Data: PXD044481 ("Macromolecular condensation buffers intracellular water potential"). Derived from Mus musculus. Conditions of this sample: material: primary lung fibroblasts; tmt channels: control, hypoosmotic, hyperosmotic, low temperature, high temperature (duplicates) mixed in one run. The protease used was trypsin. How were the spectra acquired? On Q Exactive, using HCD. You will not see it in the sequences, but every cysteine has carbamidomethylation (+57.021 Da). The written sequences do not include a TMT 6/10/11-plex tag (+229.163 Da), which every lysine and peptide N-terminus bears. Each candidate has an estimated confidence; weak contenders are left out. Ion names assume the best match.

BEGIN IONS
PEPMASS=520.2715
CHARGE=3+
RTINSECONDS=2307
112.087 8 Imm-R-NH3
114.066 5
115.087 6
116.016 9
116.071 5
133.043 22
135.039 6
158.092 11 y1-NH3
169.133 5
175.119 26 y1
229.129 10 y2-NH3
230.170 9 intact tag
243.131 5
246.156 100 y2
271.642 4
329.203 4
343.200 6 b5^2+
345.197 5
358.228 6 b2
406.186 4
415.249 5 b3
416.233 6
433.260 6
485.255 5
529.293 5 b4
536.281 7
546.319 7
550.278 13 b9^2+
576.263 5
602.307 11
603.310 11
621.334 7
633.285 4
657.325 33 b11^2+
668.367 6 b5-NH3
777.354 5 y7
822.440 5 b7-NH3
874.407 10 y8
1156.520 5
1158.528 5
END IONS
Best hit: GAGNRPGMEVDAR
ID confidence: confident
Other contenders: none found
Chemical formula: C60[13C]4H108N21[15N]O21S | Mass error: +2.7 ppm | Explained intensity: 62% | Bonds covered: 8 of 12 | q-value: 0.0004 | Protein match: Dihydropyrimidinase-like 3 (Dpysl3, E9PWE8) | Protein's organism: Mus musculus | Neutral mass: 1557.793 Da | Residues the ladder does not order: G1-A2, G7-E9, V10-D11
Probable second peptide in the scan: DACGCCPVCAR, 3+, precursor 518.89. Ions: y3 at 406.186 | b2 at 416.233 | b3 at 576.263 | y5 at 602.307 | b4 at 633.285